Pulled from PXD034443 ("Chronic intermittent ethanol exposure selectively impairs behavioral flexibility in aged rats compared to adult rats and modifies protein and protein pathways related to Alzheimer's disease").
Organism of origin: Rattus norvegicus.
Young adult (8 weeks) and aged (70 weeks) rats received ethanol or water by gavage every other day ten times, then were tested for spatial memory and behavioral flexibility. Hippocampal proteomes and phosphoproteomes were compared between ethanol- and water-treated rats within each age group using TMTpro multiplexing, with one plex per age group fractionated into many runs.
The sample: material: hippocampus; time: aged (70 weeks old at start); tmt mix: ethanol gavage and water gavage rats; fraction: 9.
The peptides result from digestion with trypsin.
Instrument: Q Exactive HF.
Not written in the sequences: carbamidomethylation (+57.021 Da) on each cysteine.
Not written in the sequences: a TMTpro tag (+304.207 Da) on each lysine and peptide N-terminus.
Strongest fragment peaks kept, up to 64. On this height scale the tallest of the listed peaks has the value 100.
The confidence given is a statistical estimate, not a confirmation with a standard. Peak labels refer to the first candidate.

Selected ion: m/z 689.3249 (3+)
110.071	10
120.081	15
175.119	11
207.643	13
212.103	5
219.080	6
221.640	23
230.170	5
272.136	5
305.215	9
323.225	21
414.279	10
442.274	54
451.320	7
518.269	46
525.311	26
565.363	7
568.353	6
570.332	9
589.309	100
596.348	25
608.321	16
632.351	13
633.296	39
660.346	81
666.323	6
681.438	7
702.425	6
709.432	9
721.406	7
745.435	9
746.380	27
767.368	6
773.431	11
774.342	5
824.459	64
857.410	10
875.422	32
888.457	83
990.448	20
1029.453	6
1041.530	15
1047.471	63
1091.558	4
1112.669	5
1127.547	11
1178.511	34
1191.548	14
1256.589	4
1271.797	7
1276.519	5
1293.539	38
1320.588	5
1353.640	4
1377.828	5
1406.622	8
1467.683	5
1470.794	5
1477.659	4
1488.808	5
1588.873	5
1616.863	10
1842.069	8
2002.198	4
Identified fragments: 175.119 = y1 | 518.269 = y4 | 633.296 = y5 | 746.380 = y6 | 875.422 = y7 | 990.448 = y8 | 1047.471 = y9 | 1178.511 = y10 | 1293.539 = y11 | 1406.622 = y12 | 1477.659 = y13 | 442.274 = b1 | 221.640 = b1²⁺ | 589.309 = b2 | 660.346 = b3 | 773.431 = b4 | 888.457 = b5 | 1191.548 = b8 | 1320.588 = b9 | 272.136 = y2-NH3 | 857.410 = y7-H2O | 1029.453 = y9-H2O | 1276.519 = y11-NH3 | 525.311 = b2-CH4SO | 596.348 = b3-CH4SO | 709.432 = b4-CH4SO | 824.459 = b5-CH4SO | 1127.547 = b8-CH4SO | 1256.589 = b9-CH4SO | 414.279 = a1 | 632.351 = a3 | 745.435 = a4 | 219.080 = M(ox)A internal | 110.071 = imm. H | 305.215 = tag ion
Likeliest peptide: HM(ox)ALDMGN(deam)EIDTQNR
ID confidence: secure, 99%
Chemical formula: C77[13C]7H137N23[15N]2O31S2
Precursor error: -0.0 ppm
Bond coverage: 12 of 14
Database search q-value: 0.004
Protein's organism: Rattus norvegicus
Precursor neutral mass: 2064.953 Da
Stretches of unproven order: T12-N14